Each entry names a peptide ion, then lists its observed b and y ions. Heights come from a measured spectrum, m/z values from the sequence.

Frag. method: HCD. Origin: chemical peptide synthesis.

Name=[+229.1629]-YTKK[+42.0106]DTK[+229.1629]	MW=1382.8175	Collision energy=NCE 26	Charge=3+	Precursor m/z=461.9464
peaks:
- (477.323, 999) [y2]
- (592.350, 929) [y3]
- (376.276, 759) [y1]
- (454.258, 500) [b5^2+]
- (381.732, 310) [y4^2+]
- (622.376, 290) [b3]
- (396.744, 270) [b4^2+]
- (762.456, 160) [y4]
- (504.782, 40) [b6^2+]
//

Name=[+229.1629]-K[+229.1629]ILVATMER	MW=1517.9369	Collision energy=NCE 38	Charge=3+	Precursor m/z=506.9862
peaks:
- (175.119, 999) [y1]
- (407.302, 559) [b3^2+]
- (542.878, 559) [b6^2+]
- (492.355, 500) [b5^2+]
- (294.218, 430) [b1^2+]
- (350.760, 350) [b2^2+]
- (456.836, 330) [b4^2+]
- (706.355, 250) [y6]
- (607.287, 230) [y5]
- (932.523, 210) [y8]
- (672.920, 190) [b8^2+]
- (819.439, 170) [y7]
- (608.399, 80) [b7^2+]
- (536.250, 70) [y4]
- (587.428, 70) [b1]
- (813.596, 60) [b3]
- (435.202, 50) [y3]
- (304.162, 20) [y2]
//

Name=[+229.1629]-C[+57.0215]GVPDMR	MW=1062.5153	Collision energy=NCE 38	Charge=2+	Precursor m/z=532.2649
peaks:
- (306.159, 999) [y2]
- (758.370, 410) [b5]
- (546.291, 210) [b3]
- (175.119, 110) [y1]
- (447.222, 80) [b2]
- (390.201, 50) [b1]
- (674.329, 20) [y6]
- (889.411, 10) [b6]
//

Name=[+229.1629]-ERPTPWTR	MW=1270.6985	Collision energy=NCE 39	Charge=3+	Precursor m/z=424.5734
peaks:
- (559.299, 999) [y4]
- (175.119, 779) [y1]
- (258.161, 649) [b2^2+]
- (280.153, 340) [y4^2+]
- (462.246, 340) [y3]
- (359.213, 240) [b1]
- (276.167, 210) [y2]
- (757.399, 210) [y6]
- (357.211, 200) [b4^2+]
- (498.777, 200) [b6^2+]
- (549.301, 120) [b7^2+]
- (457.254, 110) [y7^2+]
- (405.737, 70) [b5^2+]
- (660.346, 50) [y5]
- (306.687, 30) [b3^2+]
- (379.203, 20) [y6^2+]
//

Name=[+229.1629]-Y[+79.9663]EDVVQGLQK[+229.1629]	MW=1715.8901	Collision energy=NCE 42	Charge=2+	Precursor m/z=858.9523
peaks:
- (717.269, 999) [b3]
- (376.276, 500) [y1]
- (816.338, 340) [b4]
- (504.334, 240) [y2]
- (674.440, 230) [y4]
- (473.200, 200) [b1]
- (915.406, 160) [b5]
- (602.242, 150) [b2]
- (802.498, 120) [y5]
- (617.418, 90) [y3]
- (901.567, 80) [y6]
- (1043.465, 80) [b6]
- (1000.635, 50) [y7]
- (1100.486, 50) [b7]
- (1213.570, 20) [b8]
- (1341.629, 20) [b9]
//

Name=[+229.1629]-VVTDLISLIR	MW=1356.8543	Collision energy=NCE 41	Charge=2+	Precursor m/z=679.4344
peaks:
- (644.382, 999) [b4]
- (714.487, 819) [y6]
- (757.466, 719) [b5]
- (175.119, 689) [y1]
- (329.239, 559) [b1]
- (1029.630, 390) [y9]
- (957.582, 260) [b7]
- (428.307, 250) [b2]
- (870.550, 240) [b6]
- (930.562, 240) [y8]
- (288.203, 100) [y2]
- (1183.750, 100) [b9]
- (488.319, 90) [y4]
- (829.514, 80) [y7]
- (401.287, 60) [y3]
- (529.355, 60) [b3]
- (601.403, 60) [y5]
- (1070.666, 30) [b8]
//

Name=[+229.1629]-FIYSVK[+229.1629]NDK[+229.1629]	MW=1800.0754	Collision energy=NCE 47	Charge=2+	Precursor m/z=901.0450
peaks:
- (377.239, 999) [b1]
- (376.276, 420) [y1]
- (490.323, 390) [b2]
- (653.386, 220) [b3]
- (740.418, 150) [b4]
- (605.346, 110) [y3]
- (962.604, 40) [y4]
- (839.486, 30) [b5]
//

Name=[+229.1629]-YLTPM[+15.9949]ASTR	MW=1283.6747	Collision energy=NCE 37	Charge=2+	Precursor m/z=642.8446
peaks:
- (607.365, 999) [b3]
- (393.234, 729) [b1]
- (175.119, 529) [y1]
- (506.318, 509) [b2]
- (434.236, 160) [y4]
- (276.167, 110) [y2]
- (892.456, 90) [y8]
- (363.199, 60) [y3]
- (678.324, 60) [y6]
- (779.372, 60) [y7]
- (851.453, 60) [b5]
- (922.491, 40) [b6]
- (1009.523, 20) [b7]
- (1110.570, 20) [b8]
- (704.418, 10) [b4]
//